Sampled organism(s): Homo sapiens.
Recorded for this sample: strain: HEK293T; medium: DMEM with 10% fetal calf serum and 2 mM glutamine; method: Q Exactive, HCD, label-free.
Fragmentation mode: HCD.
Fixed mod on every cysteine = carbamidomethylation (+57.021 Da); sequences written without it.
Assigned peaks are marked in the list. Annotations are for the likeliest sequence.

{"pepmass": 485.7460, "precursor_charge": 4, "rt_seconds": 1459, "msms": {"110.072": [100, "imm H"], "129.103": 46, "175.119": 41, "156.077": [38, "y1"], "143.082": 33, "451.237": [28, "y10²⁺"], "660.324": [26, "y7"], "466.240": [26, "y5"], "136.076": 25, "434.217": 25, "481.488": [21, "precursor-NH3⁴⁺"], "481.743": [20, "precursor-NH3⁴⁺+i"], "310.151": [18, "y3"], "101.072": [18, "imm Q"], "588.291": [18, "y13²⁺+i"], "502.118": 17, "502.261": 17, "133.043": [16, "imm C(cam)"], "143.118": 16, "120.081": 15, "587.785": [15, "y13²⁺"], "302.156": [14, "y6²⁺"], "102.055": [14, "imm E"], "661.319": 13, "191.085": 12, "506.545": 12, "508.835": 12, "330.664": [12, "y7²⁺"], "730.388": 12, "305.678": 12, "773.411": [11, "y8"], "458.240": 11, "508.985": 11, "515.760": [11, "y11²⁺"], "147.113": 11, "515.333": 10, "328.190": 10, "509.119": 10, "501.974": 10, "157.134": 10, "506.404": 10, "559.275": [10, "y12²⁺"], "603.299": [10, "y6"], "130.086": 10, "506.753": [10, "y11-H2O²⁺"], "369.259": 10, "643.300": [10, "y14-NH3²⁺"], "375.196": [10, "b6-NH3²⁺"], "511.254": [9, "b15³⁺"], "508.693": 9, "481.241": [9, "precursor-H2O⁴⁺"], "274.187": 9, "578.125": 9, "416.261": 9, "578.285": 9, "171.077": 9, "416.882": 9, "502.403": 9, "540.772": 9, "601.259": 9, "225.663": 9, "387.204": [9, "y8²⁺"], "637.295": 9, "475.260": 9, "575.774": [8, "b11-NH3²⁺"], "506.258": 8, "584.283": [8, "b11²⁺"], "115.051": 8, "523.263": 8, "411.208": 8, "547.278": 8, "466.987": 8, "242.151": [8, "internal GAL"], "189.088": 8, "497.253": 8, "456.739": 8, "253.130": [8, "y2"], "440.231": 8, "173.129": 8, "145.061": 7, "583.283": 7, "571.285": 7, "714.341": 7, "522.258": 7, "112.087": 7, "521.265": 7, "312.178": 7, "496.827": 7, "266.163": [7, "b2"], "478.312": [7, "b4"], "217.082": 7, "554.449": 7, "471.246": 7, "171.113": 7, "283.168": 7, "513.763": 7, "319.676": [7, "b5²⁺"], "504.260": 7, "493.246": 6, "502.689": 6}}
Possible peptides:
#1 HKLVCQGSEGALGHGVGPH | 99%
Modifications: only the fixed ones
Formula: C82H130N28O25S
Calculated mass: 1938.9483 Da
Matched intensity: 42%
Source protein: Egl nine homolog 1 (EGLN1, Q9GZT9)
Taxon: Homo sapiens